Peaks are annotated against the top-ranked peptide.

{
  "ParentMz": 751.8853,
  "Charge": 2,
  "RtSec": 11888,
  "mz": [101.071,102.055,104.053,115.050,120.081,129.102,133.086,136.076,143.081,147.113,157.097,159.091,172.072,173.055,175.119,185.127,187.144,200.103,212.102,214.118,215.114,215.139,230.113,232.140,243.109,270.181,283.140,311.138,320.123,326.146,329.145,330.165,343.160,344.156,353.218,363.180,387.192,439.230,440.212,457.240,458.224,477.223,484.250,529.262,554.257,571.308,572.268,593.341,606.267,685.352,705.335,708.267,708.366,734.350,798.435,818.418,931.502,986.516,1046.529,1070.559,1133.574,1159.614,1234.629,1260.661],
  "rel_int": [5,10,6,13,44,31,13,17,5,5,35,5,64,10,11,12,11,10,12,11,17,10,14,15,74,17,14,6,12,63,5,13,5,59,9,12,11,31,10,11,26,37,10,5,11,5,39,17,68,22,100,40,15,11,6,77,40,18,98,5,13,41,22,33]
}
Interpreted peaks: 705.335 [y6], 1046.529 [y9], 818.418 [y7], 243.109 [b3], 606.267 [y5], 172.072 [b2], 326.146 [b4-H2O], 344.156 [b4], 1159.614 [y10], 931.502 [y8], 572.268 [b6], 477.223 [y4], 1260.661 [y11], 439.230 [b5-H2O], 685.352 [b7], 215.114 [a3], 232.140 [y2], 230.113 [GAT internal], 330.165 [TLD internal], 115.050 [b1], 363.180 [y3], 212.102 [GAT-H2O internal], 457.240 [b5], 175.119 [y1], 554.257 [b6-H2O], 187.144 [TL-CO internal], 215.139 [TL internal], 102.055 [imm. E], 104.053 [imm. M], 798.435 [b8], 343.160 [VEN internal], 571.308 [y10-H2O++]
Putative peptide: (carb)-AGATLDLLVENMGR [0.99]
Modifications: carbamylation on the N-terminus | Elemental formula: C62H107N19O22S | Calculated monoisotopic mass: 1501.7559 Da | Cleavages seen: 13 of 13 | Species: Homo sapiens | Measured neutral mass: 1501.756 Da | Order not fixed by the main ion series: none

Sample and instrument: Material from Homo sapiens was analysed. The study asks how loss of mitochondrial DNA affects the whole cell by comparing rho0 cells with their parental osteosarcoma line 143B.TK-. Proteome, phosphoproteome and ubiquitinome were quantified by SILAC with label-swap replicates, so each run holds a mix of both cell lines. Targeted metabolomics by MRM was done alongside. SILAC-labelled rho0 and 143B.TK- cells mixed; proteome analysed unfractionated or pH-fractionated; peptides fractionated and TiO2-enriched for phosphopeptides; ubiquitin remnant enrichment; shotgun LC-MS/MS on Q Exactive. The enzyme used for digestion was trypsin. The method of fragmentation was HCD.